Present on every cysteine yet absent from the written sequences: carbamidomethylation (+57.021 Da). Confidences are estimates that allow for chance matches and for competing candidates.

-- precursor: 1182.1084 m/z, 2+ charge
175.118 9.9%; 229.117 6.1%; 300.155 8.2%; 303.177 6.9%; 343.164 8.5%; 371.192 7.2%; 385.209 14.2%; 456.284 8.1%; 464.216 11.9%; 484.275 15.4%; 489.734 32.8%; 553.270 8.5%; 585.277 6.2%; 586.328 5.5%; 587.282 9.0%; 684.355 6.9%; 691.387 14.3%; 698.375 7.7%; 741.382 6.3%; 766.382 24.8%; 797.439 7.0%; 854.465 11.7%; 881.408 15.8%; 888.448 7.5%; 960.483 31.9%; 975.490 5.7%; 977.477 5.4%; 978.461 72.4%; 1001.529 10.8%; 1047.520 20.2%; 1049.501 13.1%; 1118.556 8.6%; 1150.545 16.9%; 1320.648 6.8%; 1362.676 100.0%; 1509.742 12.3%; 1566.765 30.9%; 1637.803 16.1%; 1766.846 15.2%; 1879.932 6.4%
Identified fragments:
- y(1), 175.118
- y(2), 303.177
- internal GVDV, 371.192
- b(4), 385.209
- a(5), 456.284
- b(5), 484.275
- y(6), 691.387
- b(8), 797.439
- b(9), 854.465
- y(9), 960.483
- b(10), 1001.529
- y(10), 1047.520
- y(11), 1118.556
- y(13), 1362.676
- y(14), 1509.742
- y(15), 1566.765
- y(16), 1637.803
- y(17), 1766.846
- y(18), 1879.932
Likeliest peptide: LGVDVIEAGFPFASPGDFAAVQR, 99%
PTMs: none
Elemental formula: C109H163N27O32
Theoretical neutral mass: 2362.1957 Da
Backbone bonds with an ion: 13 of 22
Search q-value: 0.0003
Neutral mass: 2362.202 Da
Order taken from the database: L1-D4, P11-F12, P15-D17, F18-V21

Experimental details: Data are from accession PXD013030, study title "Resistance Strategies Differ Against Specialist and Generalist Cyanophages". Experimental condition: organism: Synechococcus; treatment: cyanophage infection. Proteolytic enzyme: trypsin. Which instrument and fragmentation? Q Exactive and HCD.